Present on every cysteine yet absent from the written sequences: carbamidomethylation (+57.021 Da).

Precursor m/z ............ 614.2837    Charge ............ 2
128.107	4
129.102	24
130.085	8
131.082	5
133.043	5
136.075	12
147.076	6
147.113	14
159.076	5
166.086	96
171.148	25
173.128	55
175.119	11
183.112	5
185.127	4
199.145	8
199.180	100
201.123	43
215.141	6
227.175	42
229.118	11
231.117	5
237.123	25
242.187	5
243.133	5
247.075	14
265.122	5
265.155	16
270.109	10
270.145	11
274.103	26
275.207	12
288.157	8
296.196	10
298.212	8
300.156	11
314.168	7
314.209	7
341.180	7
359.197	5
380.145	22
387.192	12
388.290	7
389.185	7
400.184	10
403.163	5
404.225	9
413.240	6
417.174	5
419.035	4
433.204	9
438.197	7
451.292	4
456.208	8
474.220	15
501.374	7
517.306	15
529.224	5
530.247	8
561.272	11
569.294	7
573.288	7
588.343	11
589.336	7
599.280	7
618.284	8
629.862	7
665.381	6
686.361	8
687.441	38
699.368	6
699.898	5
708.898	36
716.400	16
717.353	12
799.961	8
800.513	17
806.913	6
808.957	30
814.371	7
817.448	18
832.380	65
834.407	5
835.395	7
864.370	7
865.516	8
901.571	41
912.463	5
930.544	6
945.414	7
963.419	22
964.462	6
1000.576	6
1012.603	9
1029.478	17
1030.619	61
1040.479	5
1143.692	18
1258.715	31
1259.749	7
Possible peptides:
1) FGVEQGVDMVF (prob. 99%)
Modifications: none
Monoisotopic mass: 1226.5642 Da
Precursor mass error: -9.2 ppm
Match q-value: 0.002
Stretches of unproven order: F1-E4, Q5-G6
Peak identities: 166.086 (y1); 265.155 (y2); 433.204 (b4); 618.284 (b6); 717.353 (b7); 832.380 (b8); 963.419 (b9); 814.371 (b8-18); 945.414 (b9-18)

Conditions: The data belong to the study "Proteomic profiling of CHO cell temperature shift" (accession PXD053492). Biological source: Cricetulus griseus. Recorded for this sample: strain: CHO-K1 (monoclonal antibody producing); material: cells; medium: SFM-II; treatment: temperature shift to 31 °C. Proteins were digested with trypsin. Note that the data were acquired on Orbitrap Eclipse with HCD fragmentation.